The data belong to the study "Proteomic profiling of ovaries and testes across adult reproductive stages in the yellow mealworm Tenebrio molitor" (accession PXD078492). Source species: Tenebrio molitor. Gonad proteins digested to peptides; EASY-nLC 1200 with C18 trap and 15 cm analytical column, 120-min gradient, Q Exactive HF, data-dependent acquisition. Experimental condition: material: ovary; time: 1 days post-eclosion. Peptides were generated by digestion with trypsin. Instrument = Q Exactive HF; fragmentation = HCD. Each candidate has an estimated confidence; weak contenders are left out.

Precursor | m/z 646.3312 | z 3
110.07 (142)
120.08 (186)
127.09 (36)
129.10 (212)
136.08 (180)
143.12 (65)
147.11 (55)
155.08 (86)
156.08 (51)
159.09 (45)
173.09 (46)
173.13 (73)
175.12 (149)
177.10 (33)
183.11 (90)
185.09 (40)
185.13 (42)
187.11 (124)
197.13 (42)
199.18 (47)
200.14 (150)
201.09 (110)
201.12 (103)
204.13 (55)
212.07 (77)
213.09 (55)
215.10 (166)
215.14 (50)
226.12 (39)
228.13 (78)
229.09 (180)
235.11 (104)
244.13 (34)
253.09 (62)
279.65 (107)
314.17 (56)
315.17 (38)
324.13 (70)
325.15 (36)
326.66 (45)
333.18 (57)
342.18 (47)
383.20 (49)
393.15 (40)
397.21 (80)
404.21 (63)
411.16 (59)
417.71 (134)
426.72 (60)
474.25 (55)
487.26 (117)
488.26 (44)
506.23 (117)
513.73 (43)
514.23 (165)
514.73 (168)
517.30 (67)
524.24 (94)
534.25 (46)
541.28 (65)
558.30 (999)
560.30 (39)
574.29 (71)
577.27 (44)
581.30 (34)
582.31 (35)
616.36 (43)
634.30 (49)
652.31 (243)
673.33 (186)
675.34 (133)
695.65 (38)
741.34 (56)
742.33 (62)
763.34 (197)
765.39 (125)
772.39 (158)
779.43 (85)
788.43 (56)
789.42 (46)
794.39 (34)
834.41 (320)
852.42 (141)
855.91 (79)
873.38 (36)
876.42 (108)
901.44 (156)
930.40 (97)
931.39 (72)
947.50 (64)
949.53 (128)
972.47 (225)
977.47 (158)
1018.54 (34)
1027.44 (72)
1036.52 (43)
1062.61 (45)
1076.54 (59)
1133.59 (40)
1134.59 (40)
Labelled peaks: 175.12 y1; 333.18 y3; 558.30 y5; 279.65 y5²⁺; 673.33 y6; 772.39 y7; 901.44 y8; 972.47 y9; 253.09 b2; 324.13 b3; 411.16 b4; 524.24 b5; 652.31 b6; 326.66 b6²⁺; 765.39 b7; 383.20 b7²⁺; 852.42 b8; 426.72 b8²⁺; 541.28 y5-NH3; 393.15 b4-H2O; 506.23 b5-H2O; 634.30 b6-H2O; 834.41 b8-H2O; 417.71 b8-H2O²⁺; 947.50 b9-H2O; 474.25 b9-H2O²⁺; 574.29 b11-H2O²⁺; 794.39 b15-NH3²⁺; 173.09 internal-AE-CO; 173.13 internal-SI-CO; 183.11 internal-SI-H2O; 185.09 internal-DP-CO; 185.13 internal-IA; 187.11 internal-VD-CO; 201.09 internal-AE; 201.12 internal-SI; 213.09 internal-DP; 215.10 internal-VD; 226.12 internal-PQ; 314.17 internal-IAE; 110.07 imm. H
Ranked matches:
1. DHASIQLSIAEVDPQTGR 99%
Mods: none
Calculated mass: 1935.9650 Da
Share of listed intensity explained: 52%
Cleavages seen: 14 of 17
Observed mass: 1935.972 Da
Order taken from the database: D1-H2, P14-Q15, T16-G17